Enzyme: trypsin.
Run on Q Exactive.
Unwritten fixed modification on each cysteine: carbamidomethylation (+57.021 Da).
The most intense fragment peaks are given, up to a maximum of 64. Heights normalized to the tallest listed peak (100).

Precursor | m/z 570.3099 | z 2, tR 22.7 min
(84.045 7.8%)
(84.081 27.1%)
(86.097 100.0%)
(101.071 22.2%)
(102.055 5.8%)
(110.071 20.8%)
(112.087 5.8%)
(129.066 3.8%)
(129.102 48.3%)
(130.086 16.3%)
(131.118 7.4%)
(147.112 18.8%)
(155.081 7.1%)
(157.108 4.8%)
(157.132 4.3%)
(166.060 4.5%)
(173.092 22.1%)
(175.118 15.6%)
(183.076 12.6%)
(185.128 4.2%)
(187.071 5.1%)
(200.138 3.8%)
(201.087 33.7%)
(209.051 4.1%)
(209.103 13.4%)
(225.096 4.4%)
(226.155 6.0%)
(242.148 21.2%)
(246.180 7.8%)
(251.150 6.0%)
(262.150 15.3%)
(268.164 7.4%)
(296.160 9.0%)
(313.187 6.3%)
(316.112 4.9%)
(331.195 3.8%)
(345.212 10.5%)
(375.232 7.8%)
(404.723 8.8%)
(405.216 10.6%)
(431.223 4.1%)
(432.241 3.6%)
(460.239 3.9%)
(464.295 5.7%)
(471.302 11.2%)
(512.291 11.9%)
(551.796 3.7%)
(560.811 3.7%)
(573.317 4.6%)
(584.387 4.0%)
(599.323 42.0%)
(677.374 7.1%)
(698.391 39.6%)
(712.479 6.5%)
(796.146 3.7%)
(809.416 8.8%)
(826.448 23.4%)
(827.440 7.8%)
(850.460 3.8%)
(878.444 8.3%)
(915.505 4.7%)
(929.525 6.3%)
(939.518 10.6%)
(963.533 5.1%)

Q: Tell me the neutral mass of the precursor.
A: (m/z − 1.00728) × 2 = 1138.605 Da.

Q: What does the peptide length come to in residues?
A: Length: 10 residues.

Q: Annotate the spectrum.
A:
| m/z | ion |
|---|---|
| 175.118 | y1 +R |
| 262.150 | y2 +S |
| 375.232 | y3 +L |
| 512.291 | y4 +H |
| 599.323 | y5 +S |
| 698.391 | y6 +V |
| 826.448 | y7 +Q |
| 201.087 | b2 +EA |
| 157.108 | y1-H2O |
| 809.416 | y7-NH3 |
| 404.723 | y7-H2O++ |
| 405.216 | y7-NH3++ |
| 183.076 | b2-H2O |
| 296.160 | b3-H2O |
| 431.223 | b8-NH3++ |
| 102.055 | a1 |
| 173.092 | a2 |
| 157.132 | AL-CO internal |
| 185.128 | AL internal |
| 225.096 | SH internal |
| 242.148 | LQ internal |
| 251.150 | HL internal |
| 313.187 | ALQ internal |
| 84.045 | immonium E-H2O |
| 86.097 | immonium L/I |
| 101.071 | immonium Q |
| 110.071 | immonium H |
| 112.087 | immonium R-NH3 |

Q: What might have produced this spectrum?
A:
* EALQVSHLSR 99%